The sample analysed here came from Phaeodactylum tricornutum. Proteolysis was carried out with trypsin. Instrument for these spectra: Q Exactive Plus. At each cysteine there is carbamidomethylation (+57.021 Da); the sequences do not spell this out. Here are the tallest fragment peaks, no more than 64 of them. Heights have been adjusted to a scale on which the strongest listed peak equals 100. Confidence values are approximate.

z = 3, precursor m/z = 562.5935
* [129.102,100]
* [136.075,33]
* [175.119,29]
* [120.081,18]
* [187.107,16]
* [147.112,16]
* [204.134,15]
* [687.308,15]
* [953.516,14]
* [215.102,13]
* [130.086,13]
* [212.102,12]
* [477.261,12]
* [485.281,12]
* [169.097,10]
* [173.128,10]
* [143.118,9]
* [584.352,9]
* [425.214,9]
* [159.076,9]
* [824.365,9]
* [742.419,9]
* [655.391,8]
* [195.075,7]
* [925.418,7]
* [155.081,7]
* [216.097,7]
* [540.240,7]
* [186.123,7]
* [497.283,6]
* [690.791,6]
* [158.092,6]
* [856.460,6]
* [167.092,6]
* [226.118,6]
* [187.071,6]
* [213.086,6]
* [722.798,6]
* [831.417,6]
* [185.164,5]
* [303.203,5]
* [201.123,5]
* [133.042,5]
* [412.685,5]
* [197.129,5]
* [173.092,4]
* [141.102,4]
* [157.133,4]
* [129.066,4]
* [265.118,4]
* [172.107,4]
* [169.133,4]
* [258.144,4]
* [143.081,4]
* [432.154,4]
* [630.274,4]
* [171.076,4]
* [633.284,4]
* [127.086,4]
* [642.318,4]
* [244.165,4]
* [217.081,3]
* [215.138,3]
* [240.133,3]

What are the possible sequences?
1) IKDAM(ox)DATHFDSYR | 0.99

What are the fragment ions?
175.119 y(1), 425.214 y(3), 540.240 y(4), 687.308 y(5), 824.365 y(6), 412.685 y(6)++, 925.418 y(7), 722.798 y(12)++, 158.092 y(1)-NH3, 690.791 y(12)-CH4SO++, 120.081 imm F, 136.075 imm Y

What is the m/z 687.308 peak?
The peak at m/z 687.308 is assigned to y(5), which represents the last 5 residues (FDSYR), charge 1+.

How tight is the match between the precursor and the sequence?
Compared with the calculated m/z (562.5911), the error amounts to +4.2 ppm.